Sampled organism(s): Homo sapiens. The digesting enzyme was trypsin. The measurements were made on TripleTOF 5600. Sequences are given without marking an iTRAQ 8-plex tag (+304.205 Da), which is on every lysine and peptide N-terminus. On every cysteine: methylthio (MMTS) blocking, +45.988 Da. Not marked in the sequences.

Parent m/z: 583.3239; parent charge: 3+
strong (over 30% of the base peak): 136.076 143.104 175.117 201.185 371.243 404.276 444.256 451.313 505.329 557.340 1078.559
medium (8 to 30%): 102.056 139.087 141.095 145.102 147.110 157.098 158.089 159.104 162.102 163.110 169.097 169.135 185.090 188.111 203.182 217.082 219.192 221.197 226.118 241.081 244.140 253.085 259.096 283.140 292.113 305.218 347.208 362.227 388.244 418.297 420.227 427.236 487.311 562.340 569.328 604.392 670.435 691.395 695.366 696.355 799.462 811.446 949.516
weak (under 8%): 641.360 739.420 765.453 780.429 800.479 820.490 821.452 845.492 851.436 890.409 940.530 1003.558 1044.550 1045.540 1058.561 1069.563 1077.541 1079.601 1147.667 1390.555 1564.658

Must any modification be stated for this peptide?
No, none.

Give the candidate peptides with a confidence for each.
VTVSEEEILPATR (strong)

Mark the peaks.
y1+ 175.117 | y3+ 347.208 | y4+ 444.256 | y5+ 557.340 | y6+ 670.435 | y7+ 799.462 | b1+ 404.276 | b2+ 505.329 | b3+ 604.392 | b6+ 949.516 | b7+ 1078.559 | y4-NH3+ 427.236 | b2-H2O+ 487.311 | imm(E) 102.056

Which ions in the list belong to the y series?
y1, y3, y4, y5, y6 and y7.